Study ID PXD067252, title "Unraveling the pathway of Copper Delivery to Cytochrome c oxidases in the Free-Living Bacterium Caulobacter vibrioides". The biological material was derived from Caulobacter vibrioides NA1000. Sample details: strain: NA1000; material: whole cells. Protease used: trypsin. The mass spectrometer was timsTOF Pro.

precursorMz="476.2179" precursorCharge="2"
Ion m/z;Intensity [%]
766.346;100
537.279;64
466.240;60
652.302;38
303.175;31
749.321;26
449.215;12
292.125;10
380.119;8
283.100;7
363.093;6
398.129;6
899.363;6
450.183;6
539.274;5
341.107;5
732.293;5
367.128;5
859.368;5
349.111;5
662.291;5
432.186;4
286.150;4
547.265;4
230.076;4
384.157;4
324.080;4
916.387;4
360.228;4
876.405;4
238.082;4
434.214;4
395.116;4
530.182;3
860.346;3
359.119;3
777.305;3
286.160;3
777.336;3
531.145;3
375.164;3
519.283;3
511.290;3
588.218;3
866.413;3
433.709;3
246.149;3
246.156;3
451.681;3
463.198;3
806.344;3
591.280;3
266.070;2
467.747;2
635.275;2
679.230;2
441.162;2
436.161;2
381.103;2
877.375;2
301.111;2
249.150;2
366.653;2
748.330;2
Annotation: 246.156 (y2), 303.175 (y3), 466.240 (y4), 537.279 (y5), 652.302 (y6), 766.346 (y7), 777.305 (b8), 286.150 (y3-NH3), 449.215 (y4-NH3), 635.275 (y6-NH3), 748.330 (y7-H2O), 749.321 (y7-NH3), 375.164 (y7-NH3 2+), 876.405 (y8-H2O), 877.375 (y8-NH3), 283.100 (b3-NH3), 398.129 (b4-NH3), 230.076 (internal ND), 301.111 (internal NDA)
Top hit: GQNDAYGAR 99%
Modifications: none; Calculated monoisotopic mass: 950.4206 Da; Error: +0.7 ppm; Share of listed intensity explained: 69%; Backbone bonds with an ion: 7 of 8; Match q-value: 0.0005; Protein match: TonB-dependent receptor (CCNA_03023, A0A0H3CAJ6); Residues: 207-215; Peptide ends: one end was not made by the enzyme